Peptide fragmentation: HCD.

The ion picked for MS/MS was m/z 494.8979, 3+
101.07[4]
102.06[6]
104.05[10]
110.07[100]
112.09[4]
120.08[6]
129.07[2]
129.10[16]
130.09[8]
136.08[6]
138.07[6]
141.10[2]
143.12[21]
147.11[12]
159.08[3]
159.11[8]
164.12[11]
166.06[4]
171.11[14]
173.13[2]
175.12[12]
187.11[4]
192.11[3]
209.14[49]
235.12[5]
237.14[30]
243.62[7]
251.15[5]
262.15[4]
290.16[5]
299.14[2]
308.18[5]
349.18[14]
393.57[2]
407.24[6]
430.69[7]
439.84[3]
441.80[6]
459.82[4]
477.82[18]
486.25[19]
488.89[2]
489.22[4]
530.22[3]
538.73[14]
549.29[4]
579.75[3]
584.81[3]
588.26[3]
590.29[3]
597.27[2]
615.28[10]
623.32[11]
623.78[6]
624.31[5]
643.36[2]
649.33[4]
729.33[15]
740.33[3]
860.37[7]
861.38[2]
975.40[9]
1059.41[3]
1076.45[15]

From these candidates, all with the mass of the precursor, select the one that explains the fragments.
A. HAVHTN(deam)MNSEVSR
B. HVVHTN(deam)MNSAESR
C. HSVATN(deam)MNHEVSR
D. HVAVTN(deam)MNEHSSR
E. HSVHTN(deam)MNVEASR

Final answer: D, HVAVTN(deam)MNEHSSR. The matched b and y ions number 4 for A, 4 for B, 2 for C, 18 for D and 2 for E.

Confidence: very strong, 99%
Annotated peaks: 102.06 immonium E, 104.05 immonium M, 110.07 immonium H, 112.09 immonium R-17, 143.12 int. VA-28, 171.11 int. VA, 175.12 y1, 209.14 a2, 237.14 b2, 243.62 y4^2, 262.15 y2, 290.16 b3-18, 299.14 y5-18^2, 308.18 b3, 349.18 y3, 407.24 b4, 430.69 y7^2, 486.25 y4, 488.89 precursor-18^3, 489.22 precursor-17^3, 530.22 y9-17^2, 538.73 y9^2, 579.75 y10-17^2, 588.26 y10^2, 597.27 y5-18, 615.28 y5, 623.32 b6, 623.78 y11^2, 729.33 y6, 860.37 y7, 975.40 y8, 1059.41 y9-17, 1076.45 y9